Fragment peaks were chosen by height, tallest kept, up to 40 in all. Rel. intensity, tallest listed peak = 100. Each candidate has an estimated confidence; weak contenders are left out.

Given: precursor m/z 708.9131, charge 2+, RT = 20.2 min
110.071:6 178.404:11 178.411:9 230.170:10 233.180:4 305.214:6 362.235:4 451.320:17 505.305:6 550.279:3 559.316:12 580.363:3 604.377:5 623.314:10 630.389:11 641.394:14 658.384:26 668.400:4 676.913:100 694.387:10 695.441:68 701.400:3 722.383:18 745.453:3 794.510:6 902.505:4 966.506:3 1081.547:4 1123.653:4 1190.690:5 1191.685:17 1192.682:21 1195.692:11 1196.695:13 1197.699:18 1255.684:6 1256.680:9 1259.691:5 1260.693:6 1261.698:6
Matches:
1. (tmtpro)-GM(ox)NVPFK(tmtpro) | 99%
Modifications: a TMTpro tag on the N-terminus, oxidation on M2 and a TMTpro tag on K7 | Explained intensity: 56% | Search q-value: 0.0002 | Organism: Homo sapiens
Fragment ions:
110.071 6 unassigned
178.404 11 unassigned
178.411 9 unassigned
230.170 10 unassigned
233.180 4 unassigned
305.214 6 tag ion
362.235 4 b1
451.320 17 y1
505.305 6 unassigned
550.279 3 unassigned
559.316 12 b3-CH4SO
580.363 3 unassigned
604.377 5 unassigned
623.314 10 b3
630.389 11 unassigned
641.394 14 unassigned
658.384 26 b4-CH4SO
668.400 4 unassigned
676.913 100 prec-CH4SO++
694.387 10 a4
695.441 68 y3
701.400 3 unassigned
722.383 18 b4
745.453 3 unassigned
794.510 6 y4
902.505 4 b6-CH4SO
966.506 3 b6
1081.547 4 unassigned
1123.653 4 unassigned
1190.690 5 unassigned
1191.685 17 unassigned
1192.682 21 unassigned
1195.692 11 unassigned
1196.695 13 unassigned
1197.699 18 unassigned
1255.684 6 unassigned
1256.680 9 unassigned
1259.691 5 unassigned
1260.693 6 unassigned
1261.698 6 unassigned

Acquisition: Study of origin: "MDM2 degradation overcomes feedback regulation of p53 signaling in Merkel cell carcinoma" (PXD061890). Material from Homo sapiens was analysed. Protease: trypsin. Acquisition: HCD on Orbitrap Fusion Lumos.